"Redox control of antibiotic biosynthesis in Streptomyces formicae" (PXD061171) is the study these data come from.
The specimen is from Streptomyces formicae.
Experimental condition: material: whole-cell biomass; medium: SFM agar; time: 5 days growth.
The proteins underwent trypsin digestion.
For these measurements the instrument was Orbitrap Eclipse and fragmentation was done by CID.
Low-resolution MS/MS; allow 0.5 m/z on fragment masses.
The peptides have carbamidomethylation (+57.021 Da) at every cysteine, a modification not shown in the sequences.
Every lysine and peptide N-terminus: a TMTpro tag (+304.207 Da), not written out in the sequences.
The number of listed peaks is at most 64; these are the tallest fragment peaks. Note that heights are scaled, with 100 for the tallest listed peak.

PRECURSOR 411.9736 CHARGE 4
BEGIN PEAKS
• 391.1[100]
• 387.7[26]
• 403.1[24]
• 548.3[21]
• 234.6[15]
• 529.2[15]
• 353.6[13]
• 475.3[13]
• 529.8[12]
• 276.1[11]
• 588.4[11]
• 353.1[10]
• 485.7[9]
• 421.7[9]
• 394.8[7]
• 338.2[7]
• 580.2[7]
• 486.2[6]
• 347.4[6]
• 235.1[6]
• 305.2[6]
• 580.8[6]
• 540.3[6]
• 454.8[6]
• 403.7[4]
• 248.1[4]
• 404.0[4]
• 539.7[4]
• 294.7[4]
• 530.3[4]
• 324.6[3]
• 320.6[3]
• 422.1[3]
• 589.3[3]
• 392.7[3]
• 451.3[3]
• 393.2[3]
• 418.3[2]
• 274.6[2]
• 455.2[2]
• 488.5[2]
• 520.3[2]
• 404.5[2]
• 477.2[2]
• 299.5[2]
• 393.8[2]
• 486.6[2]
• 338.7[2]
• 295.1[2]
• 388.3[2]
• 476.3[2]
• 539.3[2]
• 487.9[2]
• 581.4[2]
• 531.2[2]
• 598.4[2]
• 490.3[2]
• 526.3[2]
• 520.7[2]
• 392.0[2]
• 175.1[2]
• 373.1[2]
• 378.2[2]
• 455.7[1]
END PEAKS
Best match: LGLSQSDGDHRR
Est. probability: 0.99
Modified residues: only the fixed ones | Formula: C61[13C]7H114N22[15N]2O23 | Precursor mass error: -0.7 ppm | Protein match: Putative two-component system response regulator (KY5_4745c, A0A291QE78) | Location: 198-209 | Neutral mass: 1643.865 Da | Stretches of unproven order: S6-D9, H10-R12
Assignments: 234.6 = y3^2 | 353.6 = y9^3 | 391.1 = y10^3 | 418.3 = b1 | 421.7 = y7^2 | 475.3 = b2 | 476.3 = b2 iso1 | 485.7 = y8^2 | 529.2 = y9^2 | 588.4 = b3